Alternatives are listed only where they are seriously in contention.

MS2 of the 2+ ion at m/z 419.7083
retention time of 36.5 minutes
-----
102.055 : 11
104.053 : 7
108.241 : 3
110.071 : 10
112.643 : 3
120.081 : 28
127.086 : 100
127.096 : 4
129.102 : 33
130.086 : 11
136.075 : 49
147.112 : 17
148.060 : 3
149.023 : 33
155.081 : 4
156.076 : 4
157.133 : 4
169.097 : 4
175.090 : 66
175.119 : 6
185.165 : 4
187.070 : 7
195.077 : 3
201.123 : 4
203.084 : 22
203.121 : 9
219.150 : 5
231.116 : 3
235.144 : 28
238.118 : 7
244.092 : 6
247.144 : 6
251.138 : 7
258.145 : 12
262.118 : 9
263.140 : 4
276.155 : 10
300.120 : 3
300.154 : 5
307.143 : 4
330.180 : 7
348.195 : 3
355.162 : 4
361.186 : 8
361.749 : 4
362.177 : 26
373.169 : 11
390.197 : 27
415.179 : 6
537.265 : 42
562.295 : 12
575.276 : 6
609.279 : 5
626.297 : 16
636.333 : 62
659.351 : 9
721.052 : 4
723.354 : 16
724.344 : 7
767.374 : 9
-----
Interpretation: AMVFNEK
Posterior probability: 0.99
PTMs: none | Calculated mass: 837.4055 Da | Precursor error: -4.1 ppm | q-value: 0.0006 | Protein's organism: Blautia producta | Neutral mass: 837.402 Da | Order not fixed by the main ion series: none
Identified fragments:
102.055: Imm-E
104.053: Imm-M
120.081: Imm-F
129.102: y1-H2O+
130.086: y1-NH3+
147.112: y1+
175.090: a2+
203.084: b2+
258.145: y2-H2O+
276.155: y2+
361.186: VFN internal
373.169: y3-NH3+
390.197: y3+
537.265: y4+
636.333: y5+
767.374: y6+

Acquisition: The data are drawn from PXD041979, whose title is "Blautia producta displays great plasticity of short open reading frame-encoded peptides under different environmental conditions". The sample was taken from Blautia producta ATCC 27340 = DSM 2950. Sample conditions: strain: DSM 2950; genome: CP039126; material: cells; time: exponential phase; medium: YCFA; extract: low-molecular-weight fraction, basic depletion (ACN/TEAB). The protease here was trypsin. Precursors were fragmented using HCD.